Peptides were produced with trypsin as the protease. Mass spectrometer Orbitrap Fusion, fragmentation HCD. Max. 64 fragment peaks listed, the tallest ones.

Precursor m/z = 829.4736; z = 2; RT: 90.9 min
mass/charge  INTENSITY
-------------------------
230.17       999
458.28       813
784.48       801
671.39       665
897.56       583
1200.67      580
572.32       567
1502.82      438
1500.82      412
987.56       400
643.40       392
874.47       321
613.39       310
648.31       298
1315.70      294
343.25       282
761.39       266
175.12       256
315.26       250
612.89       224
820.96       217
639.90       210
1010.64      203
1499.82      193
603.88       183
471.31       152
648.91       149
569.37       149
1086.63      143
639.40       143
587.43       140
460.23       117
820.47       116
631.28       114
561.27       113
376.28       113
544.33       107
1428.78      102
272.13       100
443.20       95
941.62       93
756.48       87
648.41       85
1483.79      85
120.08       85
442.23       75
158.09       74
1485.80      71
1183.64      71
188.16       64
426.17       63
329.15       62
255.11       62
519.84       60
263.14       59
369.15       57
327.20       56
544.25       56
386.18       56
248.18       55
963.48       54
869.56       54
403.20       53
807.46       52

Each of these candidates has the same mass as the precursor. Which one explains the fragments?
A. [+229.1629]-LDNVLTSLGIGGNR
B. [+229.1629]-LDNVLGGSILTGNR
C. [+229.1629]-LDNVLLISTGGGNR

It's C: [+229.1629]-LDNVLLISTGGGNR. Looking at matched b and y ions, we get 12 for A, 11 for B and 18 for C.

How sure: 0.99
Matched peaks: 230.17 (tag ion); 458.28 (b2); 784.48 (b5); 671.39 (b4); 897.56 (b6); 1200.67 (y12); 572.32 (b3); 987.56 (y10); 643.40 (a4); 874.47 (y9); 648.31 (y7); 1315.70 (y13); 343.25 (b1); 761.39 (y8); 175.12 (y1); 315.26 (a1); 820.96 (p-NH3^2); 1010.64 (b7); 1086.63 (y11); 460.23 (y5); 820.47 (p-H2O^2); 631.28 (y7-NH3); 561.27 (y6); 544.33 (a3); 272.13 (y2-NH3); 443.20 (y5-NH3); 756.48 (a5); 442.23 (internal DNVL); 158.09 (y1-NH3); 1183.64 (y12-NH3); 329.15 (internal DNV); 327.20 (internal NVL); 544.25 (y6-NH3); 386.18 (y4-NH3); 869.56 (a6); 403.20 (y4)